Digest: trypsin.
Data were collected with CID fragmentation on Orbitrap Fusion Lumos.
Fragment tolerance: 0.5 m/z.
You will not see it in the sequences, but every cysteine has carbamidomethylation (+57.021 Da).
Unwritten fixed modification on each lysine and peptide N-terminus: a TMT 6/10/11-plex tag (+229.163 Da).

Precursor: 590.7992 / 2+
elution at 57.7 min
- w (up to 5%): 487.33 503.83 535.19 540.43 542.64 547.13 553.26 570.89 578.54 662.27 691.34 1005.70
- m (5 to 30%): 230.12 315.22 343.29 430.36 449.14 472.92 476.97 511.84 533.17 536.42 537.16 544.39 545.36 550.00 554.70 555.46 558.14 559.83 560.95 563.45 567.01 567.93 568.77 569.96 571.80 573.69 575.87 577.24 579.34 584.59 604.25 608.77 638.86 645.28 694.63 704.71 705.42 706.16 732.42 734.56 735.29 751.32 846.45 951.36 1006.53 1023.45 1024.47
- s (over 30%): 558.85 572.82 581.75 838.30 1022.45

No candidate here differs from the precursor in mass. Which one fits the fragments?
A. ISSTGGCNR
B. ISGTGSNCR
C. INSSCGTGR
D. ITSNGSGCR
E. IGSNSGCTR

B (ISGTGSNCR). For the b and y ions, the match counts are 8 for A, 12 for B, 5 for C, 6 for D and 5 for E.

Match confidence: confident
Ion assignments: 449.14 y(3) +NCR, 751.32 y(7), 838.30 y(8) +S, 343.29 b(1) +I, 430.36 b(2) +S, 487.33 b(3) +G, 645.28 b(5) +TG, 732.42 b(6) +S, 846.45 b(7) +N, 1006.53 b(8) +C, 315.22 a(1), 581.75 p-H2O 2+